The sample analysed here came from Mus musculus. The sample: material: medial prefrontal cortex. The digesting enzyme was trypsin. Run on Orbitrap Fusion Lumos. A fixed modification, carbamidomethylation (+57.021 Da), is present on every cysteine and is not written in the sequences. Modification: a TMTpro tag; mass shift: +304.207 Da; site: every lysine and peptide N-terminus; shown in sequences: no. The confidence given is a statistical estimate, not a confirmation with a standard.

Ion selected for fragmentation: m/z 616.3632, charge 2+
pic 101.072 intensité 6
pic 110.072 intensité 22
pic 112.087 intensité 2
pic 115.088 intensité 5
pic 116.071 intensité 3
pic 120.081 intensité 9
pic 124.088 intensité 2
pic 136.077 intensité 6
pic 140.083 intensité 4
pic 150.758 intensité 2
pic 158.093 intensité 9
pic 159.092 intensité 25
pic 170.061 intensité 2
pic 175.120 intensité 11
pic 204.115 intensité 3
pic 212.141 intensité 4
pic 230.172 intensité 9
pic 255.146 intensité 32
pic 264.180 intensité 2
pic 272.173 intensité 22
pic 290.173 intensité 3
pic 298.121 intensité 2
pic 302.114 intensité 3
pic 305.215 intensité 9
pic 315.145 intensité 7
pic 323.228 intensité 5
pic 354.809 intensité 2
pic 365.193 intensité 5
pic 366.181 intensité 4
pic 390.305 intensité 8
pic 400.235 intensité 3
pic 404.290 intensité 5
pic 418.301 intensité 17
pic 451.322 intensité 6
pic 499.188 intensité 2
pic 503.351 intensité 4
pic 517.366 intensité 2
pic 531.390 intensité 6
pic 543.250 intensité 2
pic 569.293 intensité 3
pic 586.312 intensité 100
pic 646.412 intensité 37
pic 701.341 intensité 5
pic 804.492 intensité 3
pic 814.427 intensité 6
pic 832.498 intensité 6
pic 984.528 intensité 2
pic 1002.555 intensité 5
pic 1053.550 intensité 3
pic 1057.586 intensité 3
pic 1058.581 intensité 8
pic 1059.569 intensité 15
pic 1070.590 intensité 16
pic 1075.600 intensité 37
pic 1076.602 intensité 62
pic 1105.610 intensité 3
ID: ILDWQPR
Conf.: confident, 99%
Runners-up: n/a
Modified residues: only the fixed ones | Calculated monoisotopic mass: 1230.7045 Da | Mass error: +5.9 ppm | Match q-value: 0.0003 | Observed mass: 1230.712 Da | Residues the ladder does not order: none
Annotation:
175.120	y(1)+
272.173	y(2)+
400.235	y(3)+
586.312	y(4)+
701.341	y(5)+
814.427	y(6)+
418.301	b(1)+
531.390	b(2)+
646.412	b(3)+
832.498	b(4)+
158.093	y(1)-NH3+
255.146	y(2)-NH3+
569.293	y(4)-NH3+
390.305	a(1)+
302.114	DW internal
315.145	WQ internal
101.072	imm(Q)
112.087	imm(R-NH3)
159.092	imm(W)
305.215	tag ion